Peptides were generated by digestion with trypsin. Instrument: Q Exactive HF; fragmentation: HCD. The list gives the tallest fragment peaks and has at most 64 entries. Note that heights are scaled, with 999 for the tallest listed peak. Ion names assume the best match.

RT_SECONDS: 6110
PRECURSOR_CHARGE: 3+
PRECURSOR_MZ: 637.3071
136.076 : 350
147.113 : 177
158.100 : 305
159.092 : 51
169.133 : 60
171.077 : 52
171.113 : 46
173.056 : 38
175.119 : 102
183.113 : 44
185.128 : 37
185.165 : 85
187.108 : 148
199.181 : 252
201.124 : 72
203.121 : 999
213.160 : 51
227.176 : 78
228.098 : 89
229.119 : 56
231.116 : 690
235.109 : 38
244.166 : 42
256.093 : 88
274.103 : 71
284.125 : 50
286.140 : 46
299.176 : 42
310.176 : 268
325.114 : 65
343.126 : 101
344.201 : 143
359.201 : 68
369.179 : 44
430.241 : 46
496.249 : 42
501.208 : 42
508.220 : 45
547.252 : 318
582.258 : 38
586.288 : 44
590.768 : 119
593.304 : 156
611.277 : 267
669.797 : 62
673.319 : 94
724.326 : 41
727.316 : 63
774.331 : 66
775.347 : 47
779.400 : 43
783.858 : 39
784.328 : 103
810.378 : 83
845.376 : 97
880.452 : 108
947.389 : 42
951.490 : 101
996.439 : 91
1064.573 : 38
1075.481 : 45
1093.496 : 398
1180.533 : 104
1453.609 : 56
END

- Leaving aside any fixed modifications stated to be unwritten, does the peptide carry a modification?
  Modifications to report: none.

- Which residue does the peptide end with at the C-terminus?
  K, lysine.

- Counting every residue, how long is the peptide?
  17 amino acid residues.

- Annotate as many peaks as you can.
  136.076,imm Y
147.113,y1
173.056,DG internal
185.165,VI-CO internal
199.181,IL-CO internal
201.124,LD-CO internal
203.121,a2
213.160,VI internal
227.176,IL internal
229.119,LD internal
231.116,b2
235.109,SF internal
256.093,DGT-H2O internal
274.103,DGT internal
284.125,PGE internal
286.140,LDG internal
310.176,y2
344.201,b3
501.208,EHSF internal
547.252,y9^2
582.258,y10-NH3^2
586.288,y4
590.768,y10^2
669.797,y12^2
673.319,y5
727.316,y13^2
775.347,y14-NH3^2
783.858,y14^2
810.378,y6
996.439,y8
1075.481,y9-H2O
1093.496,y9
1180.533,y10

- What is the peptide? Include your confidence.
  MVILDGTSPGEHSFEYK
Match confidence: high

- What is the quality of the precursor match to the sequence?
  theoretical_mz=637.3049; error=+3.5 ppm.

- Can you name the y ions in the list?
  y1, y2, y4, y5, y6, y8, y9, y10, y12, y13 and y14.

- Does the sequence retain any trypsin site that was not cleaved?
  None.

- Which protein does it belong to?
  Calponin-homology (CH) domain-containing protein (fln-1, U4PBJ9, Caenorhabditis elegans), residues 401 to 417.